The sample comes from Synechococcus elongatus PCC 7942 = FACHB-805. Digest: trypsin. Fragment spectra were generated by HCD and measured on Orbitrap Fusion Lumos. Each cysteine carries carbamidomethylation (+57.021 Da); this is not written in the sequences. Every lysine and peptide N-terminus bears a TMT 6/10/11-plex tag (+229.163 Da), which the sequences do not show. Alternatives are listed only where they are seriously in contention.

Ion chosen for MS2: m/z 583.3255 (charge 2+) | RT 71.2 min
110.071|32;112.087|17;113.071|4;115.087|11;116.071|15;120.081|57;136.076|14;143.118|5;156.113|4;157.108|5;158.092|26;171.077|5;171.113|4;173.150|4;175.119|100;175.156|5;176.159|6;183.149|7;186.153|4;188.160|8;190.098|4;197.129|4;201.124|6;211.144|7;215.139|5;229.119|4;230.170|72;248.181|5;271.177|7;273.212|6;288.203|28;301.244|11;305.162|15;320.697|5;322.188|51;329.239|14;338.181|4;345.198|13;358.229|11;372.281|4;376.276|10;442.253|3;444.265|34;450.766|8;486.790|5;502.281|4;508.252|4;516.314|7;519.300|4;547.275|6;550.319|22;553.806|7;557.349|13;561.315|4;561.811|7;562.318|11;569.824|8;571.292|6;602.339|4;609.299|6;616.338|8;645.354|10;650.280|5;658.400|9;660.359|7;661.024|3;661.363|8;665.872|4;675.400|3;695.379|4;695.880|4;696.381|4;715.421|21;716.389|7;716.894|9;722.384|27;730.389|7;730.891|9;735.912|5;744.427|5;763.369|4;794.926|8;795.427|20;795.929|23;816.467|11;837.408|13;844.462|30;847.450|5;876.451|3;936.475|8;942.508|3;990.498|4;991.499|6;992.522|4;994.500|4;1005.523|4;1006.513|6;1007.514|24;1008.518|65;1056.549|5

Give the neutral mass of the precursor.
By the relation M = (m/z − 1.00728) × 2, M is 1164.636 Da.

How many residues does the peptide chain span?
The peptide is 8 residues long.

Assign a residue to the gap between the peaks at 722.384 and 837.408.
Between the peaks lies a gap of 115.024, matching aspartate (D), for which the residue mass is 115.027.

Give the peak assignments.
175.119 -> y1+ +R | 322.188 -> y2+ +F | 508.252 -> y4+ +GE | 609.299 -> y5+ +T | 722.384 -> y6+ +L | 837.408 -> y7+ +D | 329.239 -> b1+ +V | 444.265 -> b2+ +D | 557.349 -> b3+ +L | 658.400 -> b4+ +T | 715.421 -> b5+ +G | 844.462 -> b6+ +E | 157.108 -> y1-H2O+ | 158.092 -> y1-NH3+ | 301.244 -> a1+ | 816.467 -> a6+ | 112.087 -> immonium R-NH3 | 120.081 -> immonium F | 230.170 -> whole tag

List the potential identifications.
VDLTGEFR
Reliability: high

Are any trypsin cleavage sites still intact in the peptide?
It has none.

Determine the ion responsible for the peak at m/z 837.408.
m/z: 837.408 | Ion: y7+ | Description: the last 7 residues (DLTGEFR), charge 1+

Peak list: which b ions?
b1, b2, b3, b4, b5 and b6.

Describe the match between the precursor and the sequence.
Theory gives m/z 583.3244; the error is then +1.9 ppm.